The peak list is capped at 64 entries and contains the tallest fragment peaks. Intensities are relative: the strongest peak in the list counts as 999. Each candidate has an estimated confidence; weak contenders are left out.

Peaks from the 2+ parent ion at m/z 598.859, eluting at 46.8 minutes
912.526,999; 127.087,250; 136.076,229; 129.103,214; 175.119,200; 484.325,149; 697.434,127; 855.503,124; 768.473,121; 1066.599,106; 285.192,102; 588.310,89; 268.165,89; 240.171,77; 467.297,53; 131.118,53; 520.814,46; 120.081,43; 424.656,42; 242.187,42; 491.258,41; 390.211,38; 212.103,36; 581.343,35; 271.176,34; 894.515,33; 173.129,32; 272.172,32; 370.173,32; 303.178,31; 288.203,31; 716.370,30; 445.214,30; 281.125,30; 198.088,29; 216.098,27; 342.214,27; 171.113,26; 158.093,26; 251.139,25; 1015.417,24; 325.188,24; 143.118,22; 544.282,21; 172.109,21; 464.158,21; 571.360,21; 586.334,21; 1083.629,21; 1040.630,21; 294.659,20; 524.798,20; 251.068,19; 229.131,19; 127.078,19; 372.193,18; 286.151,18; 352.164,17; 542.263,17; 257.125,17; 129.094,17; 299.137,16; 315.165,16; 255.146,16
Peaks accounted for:
| m/z | ion |
|---|---|
| 143.118 | int. AV-CO |
| 158.093 | y_1-NH3 |
| 171.113 | int. AV |
| 175.119 | y_1 |
| 198.088 | int. GSA-H2O |
| 212.103 | int. NP |
| 216.098 | int. GSA |
| 229.131 | int. K(+43.01)G |
| 268.165 | b_2-NH3 |
| 271.176 | y_2-NH3 |
| 285.192 | b_2 |
| 288.203 | y_2 |
| 315.165 | int. GSAV |
| 325.188 | b_3-NH3 |
| 342.214 | b_3 |
| 467.297 | y_4-NH3 |
| 484.325 | y_4 |
| 581.343 | b_6-H2O |
| 697.434 | y_6 |
| 768.473 | y_7 |
| 855.503 | y_8 |
| 894.515 | y_9-H2O |
| 912.526 | y_9 |
| 1066.599 | y_10-NH3 |
| 1083.629 | y_10 |
Top candidate: IK(+43.01)GSAVNPVLR
ID confidence: leaning
Next best: (+43.01)-IKGSAVNPVLR (doubtful)
Localization is not certain.
Neutral mass: 1195.703 Da

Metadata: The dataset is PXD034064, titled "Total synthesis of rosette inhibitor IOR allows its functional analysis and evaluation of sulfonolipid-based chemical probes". The enzyme used for digestion was trypsin.